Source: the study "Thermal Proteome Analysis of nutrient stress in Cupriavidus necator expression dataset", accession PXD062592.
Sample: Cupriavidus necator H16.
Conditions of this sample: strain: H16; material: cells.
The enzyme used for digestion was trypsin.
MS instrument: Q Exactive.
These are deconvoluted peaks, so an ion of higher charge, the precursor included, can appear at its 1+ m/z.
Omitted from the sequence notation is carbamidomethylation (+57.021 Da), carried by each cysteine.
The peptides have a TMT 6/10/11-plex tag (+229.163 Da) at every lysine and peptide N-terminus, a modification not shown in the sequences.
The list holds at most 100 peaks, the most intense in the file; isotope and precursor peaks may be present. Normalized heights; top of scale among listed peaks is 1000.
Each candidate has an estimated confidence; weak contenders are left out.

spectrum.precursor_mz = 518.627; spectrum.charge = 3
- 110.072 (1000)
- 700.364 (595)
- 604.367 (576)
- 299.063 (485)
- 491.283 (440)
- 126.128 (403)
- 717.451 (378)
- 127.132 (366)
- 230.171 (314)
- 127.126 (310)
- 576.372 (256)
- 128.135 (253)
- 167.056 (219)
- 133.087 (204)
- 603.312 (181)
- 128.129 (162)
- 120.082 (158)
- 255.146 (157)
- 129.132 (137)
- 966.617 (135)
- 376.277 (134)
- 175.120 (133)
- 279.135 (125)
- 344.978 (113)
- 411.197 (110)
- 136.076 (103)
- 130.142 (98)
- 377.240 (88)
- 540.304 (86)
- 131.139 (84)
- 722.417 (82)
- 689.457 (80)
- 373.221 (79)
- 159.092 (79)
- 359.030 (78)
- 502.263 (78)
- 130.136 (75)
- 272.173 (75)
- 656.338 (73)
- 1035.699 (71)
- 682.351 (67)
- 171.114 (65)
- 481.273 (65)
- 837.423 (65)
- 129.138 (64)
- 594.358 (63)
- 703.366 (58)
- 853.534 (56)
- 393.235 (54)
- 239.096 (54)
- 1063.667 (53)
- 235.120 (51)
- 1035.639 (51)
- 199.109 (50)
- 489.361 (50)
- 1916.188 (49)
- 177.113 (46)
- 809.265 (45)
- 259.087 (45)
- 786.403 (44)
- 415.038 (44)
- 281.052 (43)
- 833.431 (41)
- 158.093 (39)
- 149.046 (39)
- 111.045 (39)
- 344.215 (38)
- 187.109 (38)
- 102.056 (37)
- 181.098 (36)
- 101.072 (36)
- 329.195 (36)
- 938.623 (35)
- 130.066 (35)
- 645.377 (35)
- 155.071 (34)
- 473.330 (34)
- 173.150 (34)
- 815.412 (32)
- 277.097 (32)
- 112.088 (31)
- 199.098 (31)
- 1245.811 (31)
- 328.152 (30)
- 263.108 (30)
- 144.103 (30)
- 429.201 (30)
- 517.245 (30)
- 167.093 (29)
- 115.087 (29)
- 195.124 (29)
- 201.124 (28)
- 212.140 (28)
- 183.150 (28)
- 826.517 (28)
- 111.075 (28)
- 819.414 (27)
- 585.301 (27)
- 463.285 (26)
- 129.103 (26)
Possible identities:
  FNLLHPTETPR - firm, 99%
Calculated monoisotopic mass: 1552.8565 Da | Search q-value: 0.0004 | Protein match: Pyruvate dehydrogenase E1 component (pdhA, Q59097)
Peak identities: 102.056 immonium E; 110.072 immonium H; 111.075 immonium H isotope; 112.088 immonium R-NH3; 120.082 immonium F; 126.128 reporter ion; 127.126 reporter ion; 127.132 reporter ion; 128.129 reporter ion; 128.135 reporter ion; 129.132 reporter ion; 129.138 reporter ion; 130.136 reporter ion; 130.142 reporter ion; 131.139 reporter ion; 158.093 y1-NH3; 171.114 int(PT-CO); 175.120 y1; 181.098 int(PT-H2O); 199.109 int(PT); 230.171 whole tag; 235.120 int(HP); 255.146 y2-NH3; 272.173 y2; 328.152 int(PTE); 373.221 y3; 377.240 b1; 429.201 int(PTET); 463.285 a2; 491.283 b2; 502.263 y4; 576.372 a3; 585.301 y5-H2O; 603.312 y5; 604.367 b3; 682.351 y6-H2O; 689.457 a4; 700.364 y6; 717.451 b4; 819.414 y7-H2O; 837.423 y7